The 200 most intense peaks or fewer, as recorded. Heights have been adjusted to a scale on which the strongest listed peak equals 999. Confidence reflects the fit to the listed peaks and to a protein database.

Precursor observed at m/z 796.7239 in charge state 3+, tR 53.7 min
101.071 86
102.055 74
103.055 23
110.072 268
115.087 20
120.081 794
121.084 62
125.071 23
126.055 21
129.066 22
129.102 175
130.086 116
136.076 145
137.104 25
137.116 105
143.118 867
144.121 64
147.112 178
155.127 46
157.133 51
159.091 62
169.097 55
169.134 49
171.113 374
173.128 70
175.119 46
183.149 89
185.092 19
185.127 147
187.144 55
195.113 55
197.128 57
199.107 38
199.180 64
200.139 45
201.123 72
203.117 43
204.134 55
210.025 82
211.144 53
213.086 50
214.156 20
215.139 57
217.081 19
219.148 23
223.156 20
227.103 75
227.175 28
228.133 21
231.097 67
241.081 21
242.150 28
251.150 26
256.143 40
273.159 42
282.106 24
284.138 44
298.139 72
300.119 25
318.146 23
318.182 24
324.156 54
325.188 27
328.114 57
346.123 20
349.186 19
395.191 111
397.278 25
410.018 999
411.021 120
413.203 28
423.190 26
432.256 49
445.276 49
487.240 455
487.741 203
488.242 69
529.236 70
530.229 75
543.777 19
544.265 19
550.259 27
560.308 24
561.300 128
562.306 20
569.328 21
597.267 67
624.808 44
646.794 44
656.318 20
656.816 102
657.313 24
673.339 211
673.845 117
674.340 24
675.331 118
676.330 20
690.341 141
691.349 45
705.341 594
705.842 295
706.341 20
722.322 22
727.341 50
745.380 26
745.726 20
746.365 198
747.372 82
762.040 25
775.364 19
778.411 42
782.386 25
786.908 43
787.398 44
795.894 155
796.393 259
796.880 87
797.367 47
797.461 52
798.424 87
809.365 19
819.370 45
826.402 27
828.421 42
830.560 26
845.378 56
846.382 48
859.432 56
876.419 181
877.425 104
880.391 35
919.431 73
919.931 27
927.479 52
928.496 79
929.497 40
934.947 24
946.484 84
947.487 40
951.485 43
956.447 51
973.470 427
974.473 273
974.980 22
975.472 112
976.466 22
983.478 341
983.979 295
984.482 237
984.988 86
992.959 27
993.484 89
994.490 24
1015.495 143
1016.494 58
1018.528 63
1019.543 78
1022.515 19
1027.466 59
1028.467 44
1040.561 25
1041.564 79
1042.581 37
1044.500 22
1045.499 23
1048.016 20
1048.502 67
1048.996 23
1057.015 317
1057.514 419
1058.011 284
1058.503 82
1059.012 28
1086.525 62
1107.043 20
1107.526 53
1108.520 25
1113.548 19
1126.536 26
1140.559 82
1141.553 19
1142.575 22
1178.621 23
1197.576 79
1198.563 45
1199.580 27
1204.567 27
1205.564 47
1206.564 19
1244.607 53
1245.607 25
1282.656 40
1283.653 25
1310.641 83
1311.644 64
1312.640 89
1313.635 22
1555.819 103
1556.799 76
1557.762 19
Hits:
1. AVFPDD(cam)MPTLSALPWEEREK: 15%
2. AVFPD(cam)DMPTLSALPWEEREK: 15%
3. AVFPDDM(cam)PTLSALPWEEREK: 5%
Positional isomers that this scan does not fully resolve.
Measured neutral mass: 2387.150 Da
Annotated peaks for the first candidate: 102.055 = imm(E), 120.081 = imm(F), 121.084 = imm(F) 13C, 129.102 = y1-H2O, 130.086 = y1-NH3, 143.118 = a2, 144.121 = a2 13C, 147.112 = y1, 159.091 = imm(W), 171.113 = b2, 318.182 = b3, 432.256 = y3, 487.240 = y7^2+, 487.741 = y7^2+ 13C, 488.242 = y7^2+ 13C2, 543.777 = y8^2+, 561.300 = y4, 562.306 = y4 13C, 690.341 = y5, 691.349 = y5 13C, 778.411 = y13^2+, 876.419 = y6, 877.425 = y6 13C, 956.447 = y7-NH3, 973.470 = y7, 974.473 = y7 13C, 975.472 = y7 13C2, 1057.015 = b18^2+, 1057.514 = b18^2+ 13C, 1058.011 = b18^2+ 13C2, 1140.559 = y9-NH3, 1141.553 = y9-NH3 13C, 1555.819 = y13

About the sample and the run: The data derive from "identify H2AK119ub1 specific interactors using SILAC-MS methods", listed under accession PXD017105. Species: Homo sapiens. SILAC-labelled 293T nuclear extract; pull-down with biotinylated H2A or H2AK119ub1 mononucleosomes on streptavidin beads; light and heavy eluates combined, in-gel digested; nano-LC-MS/MS on Easy nLC 1000 with Q Exactive. Experimental condition: strain: HEK293T; material: nuclear extract pull-down; extract: mononucleosome pull-down, in-gel digest; bait: H2AK119ub1 mononucleosome and unmodified H2A mononucleosome mixed. Digestion of the proteins employed trypsin. MS instrument: Q Exactive | fragmentation: HCD.